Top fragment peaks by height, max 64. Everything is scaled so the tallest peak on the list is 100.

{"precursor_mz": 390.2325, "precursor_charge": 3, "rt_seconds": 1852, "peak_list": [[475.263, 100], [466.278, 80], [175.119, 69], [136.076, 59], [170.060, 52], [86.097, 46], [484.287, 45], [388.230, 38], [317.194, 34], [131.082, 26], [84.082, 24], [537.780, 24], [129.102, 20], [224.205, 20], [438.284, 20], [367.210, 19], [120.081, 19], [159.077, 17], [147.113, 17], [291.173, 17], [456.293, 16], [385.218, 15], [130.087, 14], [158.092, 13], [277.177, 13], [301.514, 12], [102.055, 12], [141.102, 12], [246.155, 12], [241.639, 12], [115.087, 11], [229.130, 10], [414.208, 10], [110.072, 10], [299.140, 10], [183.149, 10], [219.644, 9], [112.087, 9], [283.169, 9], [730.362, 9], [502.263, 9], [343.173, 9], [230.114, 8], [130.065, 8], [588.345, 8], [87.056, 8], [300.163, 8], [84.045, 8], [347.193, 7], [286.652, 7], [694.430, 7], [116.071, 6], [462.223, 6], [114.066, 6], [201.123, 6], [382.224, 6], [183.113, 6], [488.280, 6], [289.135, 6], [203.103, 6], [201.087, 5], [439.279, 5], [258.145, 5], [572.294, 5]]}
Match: EVRVPLSAAAR
Chance of being right: 99%
Other contenders: none close
Monoisotopic mass: 1167.6724 Da
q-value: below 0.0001
Residues whose order the peaks leave open: E1-R3
Peak labels: 175.12 [y1+ +R] | 246.16 [y2+ +A] | 317.19 [y3+ +A] | 388.23 [y4+ +A] | 475.26 [y5+ +S] | 588.35 [y6+ +L] | 385.22 [b3+ +EVR] | 484.29 [b4+ +V] | 291.17 [b5++ +P] | 694.43 [b6+ +L] | 158.09 [y1-NH3+] | 229.13 [y2-NH3+] | 300.16 [y3-NH3+] | 367.21 [b3-H2O+] | 466.28 [b4-H2O+] | 382.22 [b7-H2O++] | 102.06 [a1+] | 201.12 [a2+] | 456.29 [a4+] | 131.08 [int(SA-CO)] | 159.08 [int(SA)] | 230.11 [int(SAA)] | 84.05 [immonium E-H2O] | 86.10 [immonium L/I] | 112.09 [immonium R-NH3]

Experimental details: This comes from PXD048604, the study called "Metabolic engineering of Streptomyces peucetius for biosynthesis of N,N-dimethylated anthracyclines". Sample from Streptomyces peucetius subsp. caesius. The digesting enzyme was trypsin. MS instrument: Q Exactive HF | fragmentation: HCD.